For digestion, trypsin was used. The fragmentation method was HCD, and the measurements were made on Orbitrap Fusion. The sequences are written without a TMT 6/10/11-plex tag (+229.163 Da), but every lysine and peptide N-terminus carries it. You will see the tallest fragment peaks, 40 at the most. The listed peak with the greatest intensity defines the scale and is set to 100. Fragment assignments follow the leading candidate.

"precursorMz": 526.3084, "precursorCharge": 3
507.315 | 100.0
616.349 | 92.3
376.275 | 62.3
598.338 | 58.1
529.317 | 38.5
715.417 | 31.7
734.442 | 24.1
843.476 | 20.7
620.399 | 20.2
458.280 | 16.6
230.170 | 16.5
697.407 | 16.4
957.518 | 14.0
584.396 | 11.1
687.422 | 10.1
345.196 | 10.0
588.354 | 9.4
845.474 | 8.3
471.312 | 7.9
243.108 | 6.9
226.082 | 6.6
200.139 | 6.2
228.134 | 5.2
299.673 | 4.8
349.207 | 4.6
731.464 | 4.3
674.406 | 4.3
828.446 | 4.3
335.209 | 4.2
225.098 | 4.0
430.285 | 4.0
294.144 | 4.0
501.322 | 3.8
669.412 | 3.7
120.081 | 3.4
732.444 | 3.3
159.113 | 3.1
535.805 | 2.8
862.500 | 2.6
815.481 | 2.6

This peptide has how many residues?
Number of residues: 10.

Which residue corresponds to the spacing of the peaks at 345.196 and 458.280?
The residue matching the gap of 113.084 is leucine or isoleucine (L/I), residue mass 113.084.

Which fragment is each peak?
{"376.28": "y1", "507.32": "y2", "620.40": "y3", "734.44": "y4", "862.50": "y5", "345.20": "b1", "458.28": "b2", "529.32": "b3", "616.35": "b4", "715.42": "b5", "843.48": "b6", "957.52": "b7", "845.47": "y5-NH3", "598.34": "b4-H2O", "697.41": "b5-H2O", "430.29": "a2", "501.32": "a3", "588.35": "a4", "687.42": "a5", "815.48": "a6", "200.14": "internal VQ-CO", "228.13": "internal VQ", "243.11": "internal QN", "230.17": "tag ion"}

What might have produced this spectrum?
DLASVQNLMK
P(correct): 99%